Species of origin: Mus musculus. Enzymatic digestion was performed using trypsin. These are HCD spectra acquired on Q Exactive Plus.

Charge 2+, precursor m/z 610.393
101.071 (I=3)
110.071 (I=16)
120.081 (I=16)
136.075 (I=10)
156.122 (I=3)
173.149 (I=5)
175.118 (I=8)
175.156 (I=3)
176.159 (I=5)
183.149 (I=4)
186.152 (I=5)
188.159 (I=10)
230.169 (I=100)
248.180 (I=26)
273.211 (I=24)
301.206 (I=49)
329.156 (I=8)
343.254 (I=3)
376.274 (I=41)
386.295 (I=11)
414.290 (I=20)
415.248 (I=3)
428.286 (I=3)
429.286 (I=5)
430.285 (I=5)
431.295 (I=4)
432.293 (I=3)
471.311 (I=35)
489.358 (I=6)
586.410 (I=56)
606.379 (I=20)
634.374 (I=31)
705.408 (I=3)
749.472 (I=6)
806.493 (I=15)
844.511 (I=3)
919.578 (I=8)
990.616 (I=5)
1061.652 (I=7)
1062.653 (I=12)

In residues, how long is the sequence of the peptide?
Number of residues: 7.

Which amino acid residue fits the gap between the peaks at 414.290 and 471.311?
Difference 57.021, in line with glycine (G) (residue mass 57.021).

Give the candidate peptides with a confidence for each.
(+229.16)-AIGYPLK(+229.16)
Probability: 0.99

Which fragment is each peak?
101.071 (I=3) [?]
110.071 (I=16) [?]
120.081 (I=16) [?]
136.075 (I=10) [Imm-Y]
156.122 (I=3) [?]
173.149 (I=5) [?]
175.118 (I=8) [?]
175.156 (I=3) [?]
176.159 (I=5) [?]
183.149 (I=4) [?]
186.152 (I=5) [?]
188.159 (I=10) [?]
230.169 (I=100) [tag ion]
248.180 (I=26) [?]
273.211 (I=24) [a1]
301.206 (I=49) [b1]
329.156 (I=8) [?]
343.254 (I=3) [?]
376.274 (I=41) [y1]
386.295 (I=11) [a2]
414.290 (I=20) [b2]
415.248 (I=3) [?]
428.286 (I=3) [?]
429.286 (I=5) [?]
430.285 (I=5) [?]
431.295 (I=4) [?]
432.293 (I=3) [?]
471.311 (I=35) [b3]
489.358 (I=6) [y2]
586.410 (I=56) [y3]
606.379 (I=20) [a4]
634.374 (I=31) [b4]
705.408 (I=3) [?]
749.472 (I=6) [y4]
806.493 (I=15) [y5]
844.511 (I=3) [b6]
919.578 (I=8) [y6]
990.616 (I=5) [?]
1061.652 (I=7) [?]
1062.653 (I=12) [?]

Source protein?
Myb/SANT-like DNA-binding domain-containing protein 2 (Msantd2, Q6NZR2), residues 550 to 556.